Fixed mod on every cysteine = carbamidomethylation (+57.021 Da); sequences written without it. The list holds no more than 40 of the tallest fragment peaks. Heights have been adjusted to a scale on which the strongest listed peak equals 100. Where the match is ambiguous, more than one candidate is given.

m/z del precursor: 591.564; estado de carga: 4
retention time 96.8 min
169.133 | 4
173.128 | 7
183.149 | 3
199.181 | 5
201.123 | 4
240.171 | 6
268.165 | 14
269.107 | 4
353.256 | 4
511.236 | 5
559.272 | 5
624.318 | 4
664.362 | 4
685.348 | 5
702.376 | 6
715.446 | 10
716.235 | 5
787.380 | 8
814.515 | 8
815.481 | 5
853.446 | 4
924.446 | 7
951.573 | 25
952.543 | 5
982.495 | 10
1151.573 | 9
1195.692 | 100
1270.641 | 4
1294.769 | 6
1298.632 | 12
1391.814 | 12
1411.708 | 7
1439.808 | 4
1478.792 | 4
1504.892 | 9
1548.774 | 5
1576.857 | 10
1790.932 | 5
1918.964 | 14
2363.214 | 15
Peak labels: 201.123 [y2-NH3]; 269.107 [b2]; 511.236 [b4]; 624.318 [b5]; 685.348 [y6-NH3]; 702.376 [y6]; 787.380 [b6]; 924.446 [b7]; 1151.573 [b9]; 1270.641 [a10]; 1298.632 [b10]; 1411.708 [b11]; 1439.808 [y12]; 1548.774 [b12]; 1576.857 [y13]; 1918.964 [b15]
Proposed peptides:
* HMEIIYHINFLHLQEVQAK - 99%
Molecular formula: C109H167N29O28S; Matched intensity: 28%; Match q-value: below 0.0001
Looks chimeric with: GPILPVPFHVQVTVIR, charge 3, m/z 591.36; its peaks: 268.165 [b3]; 715.446 [y6]; 814.515 [y7]; 951.573 [y8]; 1195.692 [y10]; 1294.769 [y11]; 1391.814 [y12]; 1504.892 [y13]

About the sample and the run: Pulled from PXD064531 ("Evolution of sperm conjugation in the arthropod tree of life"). Sample conditions: organism: Cuerna striata; material: spermatostyles (pooled from several males); extract: SDS-PAGE gel slice, in-gel tryptic digest; fraction: gel slice 4. enzyme=trypsin. Data were collected on Orbitrap Fusion Lumos.